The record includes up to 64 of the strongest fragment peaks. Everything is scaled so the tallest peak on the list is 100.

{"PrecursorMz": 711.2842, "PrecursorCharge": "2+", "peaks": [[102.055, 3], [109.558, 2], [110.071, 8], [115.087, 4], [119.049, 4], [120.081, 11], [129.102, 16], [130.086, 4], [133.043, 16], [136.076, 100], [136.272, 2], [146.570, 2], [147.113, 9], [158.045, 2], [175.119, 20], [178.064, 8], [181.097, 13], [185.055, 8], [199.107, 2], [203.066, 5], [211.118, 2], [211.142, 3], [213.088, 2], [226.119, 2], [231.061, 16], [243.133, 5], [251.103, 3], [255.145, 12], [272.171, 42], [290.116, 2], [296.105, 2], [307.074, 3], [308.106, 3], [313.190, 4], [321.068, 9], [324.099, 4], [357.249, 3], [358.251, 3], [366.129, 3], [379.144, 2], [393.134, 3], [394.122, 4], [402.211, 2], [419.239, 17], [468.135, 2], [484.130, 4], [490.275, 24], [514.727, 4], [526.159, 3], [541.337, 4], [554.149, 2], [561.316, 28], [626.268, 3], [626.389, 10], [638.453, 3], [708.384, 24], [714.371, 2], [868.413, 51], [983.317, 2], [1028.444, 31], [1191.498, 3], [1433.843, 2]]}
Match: N[+0.9840]DYC[+57.0215]C[+57.0215]FAAFPR
Match confidence: 98%
Chemical formula: C62H84N16O19S2
Mass error: -0.1 ppm
Explained intensity: 75%
Bonds covered: 9 of 10
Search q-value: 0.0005
Protein: Neural cell adhesion molecule L1-like protein (CHL1, O00533)
Protein positions: 200-210
Explained peaks: 120.081 F immonium | 133.043 C(cam) immonium | 136.076 Y immonium | 175.119 y1 | 203.066 a2 | 231.061 b2 | 255.145 y2-NH3 | 272.171 y2 | 296.105 int. YC[+57.0215]-CO | 308.106 int. C[+57.0215]F | 321.068 int. C[+57.0215]C[+57.0215] | 324.099 int. YC[+57.0215] | 366.129 a3 | 379.144 int. C[+57.0215]FA | 394.122 b3 | 402.211 y3-NH3 | 419.239 y3 | 468.135 int. C[+57.0215]C[+57.0215]F | 484.130 int. YC[+57.0215]C[+57.0215] | 490.275 y4 | 514.727 y8²⁺ | 526.159 a4 | 554.149 b4 | 561.316 y5 | 708.384 y6 | 868.413 y7 | 1028.444 y8 | 1191.498 y9

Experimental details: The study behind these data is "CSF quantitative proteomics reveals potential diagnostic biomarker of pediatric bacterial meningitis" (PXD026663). Species of origin: Homo sapiens. The sample: material: cerebrospinal fluid. The protease here was trypsin. MS/MS acquired on Q Exactive. The software merged each recognised isotope cluster into one peak at charge 1.